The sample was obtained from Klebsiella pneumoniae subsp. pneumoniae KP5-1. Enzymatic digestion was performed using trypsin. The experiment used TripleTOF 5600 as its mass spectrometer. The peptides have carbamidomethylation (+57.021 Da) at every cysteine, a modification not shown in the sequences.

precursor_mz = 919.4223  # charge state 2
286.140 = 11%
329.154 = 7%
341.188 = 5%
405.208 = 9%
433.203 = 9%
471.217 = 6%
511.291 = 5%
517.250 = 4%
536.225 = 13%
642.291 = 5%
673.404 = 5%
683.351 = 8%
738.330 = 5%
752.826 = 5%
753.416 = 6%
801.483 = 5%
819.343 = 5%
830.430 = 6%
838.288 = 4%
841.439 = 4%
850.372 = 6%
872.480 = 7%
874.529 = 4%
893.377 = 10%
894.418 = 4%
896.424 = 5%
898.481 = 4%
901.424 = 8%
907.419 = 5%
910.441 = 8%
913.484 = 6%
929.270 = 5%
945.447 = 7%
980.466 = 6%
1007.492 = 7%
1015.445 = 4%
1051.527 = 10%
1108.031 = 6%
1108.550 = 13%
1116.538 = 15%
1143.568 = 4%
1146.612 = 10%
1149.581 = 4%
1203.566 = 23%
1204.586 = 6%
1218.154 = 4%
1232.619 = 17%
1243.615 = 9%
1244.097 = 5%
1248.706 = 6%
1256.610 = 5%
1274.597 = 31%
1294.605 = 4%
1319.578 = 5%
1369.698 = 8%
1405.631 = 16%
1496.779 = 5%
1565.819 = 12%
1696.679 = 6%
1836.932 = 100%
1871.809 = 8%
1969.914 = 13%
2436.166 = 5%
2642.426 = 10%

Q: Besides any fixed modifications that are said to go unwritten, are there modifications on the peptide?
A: No reportable modification.

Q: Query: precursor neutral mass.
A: The neutral mass is 1836.830 Da, from (m/z − 1.00728) × 2.

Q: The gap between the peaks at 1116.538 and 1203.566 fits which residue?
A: The spacing of 87.028 matches serine (S), whose residue mass is 87.032.

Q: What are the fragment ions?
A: 683.351 y5; 830.430 y6 +F; 901.424 y7 +A; 1116.538 y9 +SQ; 1203.566 y10 +S; 1274.597 y11 +A; 1405.631 y12 +M; 286.140 b3 +AVD; 433.203 b4 +F; 1256.610 y11-18; 405.208 a4; 910.441 precursor-18^2; 1204.586 y10 M+1

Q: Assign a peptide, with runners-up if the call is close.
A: AVDFMASSQAFMEYLK [0.99]